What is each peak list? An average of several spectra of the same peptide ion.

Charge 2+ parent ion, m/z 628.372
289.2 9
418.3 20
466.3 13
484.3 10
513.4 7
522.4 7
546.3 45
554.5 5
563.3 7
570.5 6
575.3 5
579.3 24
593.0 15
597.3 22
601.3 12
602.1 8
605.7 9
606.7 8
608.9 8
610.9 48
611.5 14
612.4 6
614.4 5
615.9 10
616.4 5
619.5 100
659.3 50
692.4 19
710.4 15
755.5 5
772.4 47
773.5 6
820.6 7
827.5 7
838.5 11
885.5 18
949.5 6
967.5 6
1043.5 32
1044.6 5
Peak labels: 289.2 -> y2 +NR, 418.3 -> y3 +E, 546.3 -> y4 +Q, 659.3 -> y5 +L, 772.4 -> y6 +L, 885.5 -> y7 +L, 1043.5 -> y9 +GT, 522.4 -> y9++, 484.3 -> b5, 597.3 -> b6 +L, 710.4 -> b7 +L, 838.5 -> b8 +Q, 967.5 -> b9 +E, 755.5 -> y6-NH3, 513.4 -> y9-H2O++, 466.3 -> b5-H2O, 692.4 -> b7-H2O, 820.6 -> b8-H2O, 949.5 -> b9-H2O, 579.3 -> b6-H2O or y10++, 619.5 -> precursor-H2O++, 773.5 -> y6 13C, 1044.6 -> y9 13C
Possible peptides:
1. VLGTLLLQENR (prob. 0.99)
Mods: none
Calculated monoisotopic mass: 1254.7296 Da
Share of listed intensity explained: 73%
Bond coverage: 7 of 10
Organism: Schizosaccharomyces pombe
Order taken from the database: V1-L2, G3-T4, N10-R11

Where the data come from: Sampled organism(s): Schizosaccharomyces pombe. Fragmentation method: CID. Expect fragment mass errors of up to 0.5 m/z.